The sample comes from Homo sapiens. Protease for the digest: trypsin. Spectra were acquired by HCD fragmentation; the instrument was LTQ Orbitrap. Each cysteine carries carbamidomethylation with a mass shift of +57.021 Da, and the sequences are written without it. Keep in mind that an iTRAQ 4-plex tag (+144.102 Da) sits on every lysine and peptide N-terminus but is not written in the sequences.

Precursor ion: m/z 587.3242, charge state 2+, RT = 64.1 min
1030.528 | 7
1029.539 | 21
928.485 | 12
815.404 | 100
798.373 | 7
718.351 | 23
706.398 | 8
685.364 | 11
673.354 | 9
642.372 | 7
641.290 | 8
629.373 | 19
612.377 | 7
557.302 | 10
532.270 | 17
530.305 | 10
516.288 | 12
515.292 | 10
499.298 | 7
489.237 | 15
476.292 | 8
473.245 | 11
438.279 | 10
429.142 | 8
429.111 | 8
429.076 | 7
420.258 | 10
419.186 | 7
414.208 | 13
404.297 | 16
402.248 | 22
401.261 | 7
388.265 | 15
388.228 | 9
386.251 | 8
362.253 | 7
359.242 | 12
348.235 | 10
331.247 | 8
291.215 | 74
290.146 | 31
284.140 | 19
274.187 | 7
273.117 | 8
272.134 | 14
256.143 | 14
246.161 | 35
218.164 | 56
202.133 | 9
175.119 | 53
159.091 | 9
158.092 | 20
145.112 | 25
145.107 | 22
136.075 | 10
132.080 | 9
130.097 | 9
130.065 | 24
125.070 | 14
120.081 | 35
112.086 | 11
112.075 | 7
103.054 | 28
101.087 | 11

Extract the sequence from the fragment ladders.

Precursor neutral mass is 1172.634 Da (m/z 587.3242, charge state 2+).

Start at 19.018 (water plus a proton) and follow the y series from the C-terminus:
y1 175.119: +156.101 = R
y2 290.146: +115.027 = D
y3 419.186: +129.040 = E
y4 532.270: +113.084 = L/I
y5 718.351: +186.081 = W
y6 815.404: +97.053 = P
y7 928.485: +113.081 = L/I
Gap between the last y ion and the whole peptide (MH+): 245.16 = T with the terminal +144.10

Series: b; read from: N-terminus; start: a proton (1.007):
b1 246.161: +245.154 = T with the terminal +144.10
b2 359.242: +113.081 = L/I
b4 642.372: +283.130 = possibly P + W (order not shown)

It matches TIPWLEDR, which is 1172.631 Da by calculation. Telling L from I takes more than these masses.

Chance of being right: 0.99
Assigned peaks: 815.404 is y6 | 218.164 is a1 | 175.119 is y1 | 246.161 is b1 | 290.146 is y2 | 718.351 is y5 | 158.092 is y1-NH3 | 284.140 is PW internal | 532.270 is y4 | 272.134 is y2-H2O | 256.143 is PW-CO internal | 928.485 is y7 | 359.242 is b2 | 112.086 is immonium R-NH3 | 438.279 is b3-H2O | 159.091 is immonium W | 641.290 is PWLED internal | 273.117 is y2-NH3 | 331.247 is a2 | 419.186 is y3 | 798.373 is y6-NH3 | 642.372 is b4